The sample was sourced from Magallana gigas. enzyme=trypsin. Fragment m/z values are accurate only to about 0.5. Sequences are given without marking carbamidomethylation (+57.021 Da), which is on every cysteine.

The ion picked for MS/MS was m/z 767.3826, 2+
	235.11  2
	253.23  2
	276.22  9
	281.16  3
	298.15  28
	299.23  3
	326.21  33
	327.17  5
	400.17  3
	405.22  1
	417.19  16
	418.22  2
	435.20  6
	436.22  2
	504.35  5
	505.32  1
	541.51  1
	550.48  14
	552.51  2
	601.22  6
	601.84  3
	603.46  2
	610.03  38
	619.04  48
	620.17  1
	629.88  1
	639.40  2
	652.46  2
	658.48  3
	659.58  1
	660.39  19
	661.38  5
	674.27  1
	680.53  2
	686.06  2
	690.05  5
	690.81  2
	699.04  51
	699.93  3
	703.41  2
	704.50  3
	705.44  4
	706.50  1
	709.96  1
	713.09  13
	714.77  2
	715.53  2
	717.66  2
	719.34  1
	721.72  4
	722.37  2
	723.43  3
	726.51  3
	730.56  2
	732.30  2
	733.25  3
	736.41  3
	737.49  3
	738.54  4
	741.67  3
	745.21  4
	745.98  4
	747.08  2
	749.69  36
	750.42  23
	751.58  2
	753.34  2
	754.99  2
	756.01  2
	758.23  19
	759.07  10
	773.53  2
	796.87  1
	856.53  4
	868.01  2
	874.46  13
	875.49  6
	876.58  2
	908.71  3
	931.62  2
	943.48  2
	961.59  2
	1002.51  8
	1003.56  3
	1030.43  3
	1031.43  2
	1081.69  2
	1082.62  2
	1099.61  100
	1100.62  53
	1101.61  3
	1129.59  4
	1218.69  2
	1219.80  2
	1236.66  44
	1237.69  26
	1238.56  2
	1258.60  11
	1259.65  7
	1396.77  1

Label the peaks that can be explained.
276.22 -> y2, 405.22 -> y3, 504.35 -> y4, 660.39 -> y6, 773.53 -> y7, 1002.51 -> y9, 1099.61 -> y10, 550.48 -> y10++, 1236.66 -> y11, 619.04 -> y11++, 699.04 -> y12++, 298.15 -> b2, 435.20 -> b3, 1030.43 -> b9, 1129.59 -> b10, 1258.60 -> b11, 1082.62 -> y10-NH3, 610.03 -> y11-H2O++, 417.19 -> b3-H2O, 874.46 -> b7 or y8, 758.23 -> parent-H2O++, 418.22 -> b3-H2O isotope, 436.22 -> b3 isotope, 505.32 -> y4 isotope, 661.38 -> y6 isotope, 1003.56 -> y9 isotope, 1031.43 -> b9 isotope, 1100.62 -> y10 isotope, 1237.69 -> y11 isotope, 1259.65 -> b11 isotope

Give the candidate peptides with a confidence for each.
HCHPQTIGVVETR [near certain]

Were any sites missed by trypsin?
No missed sites.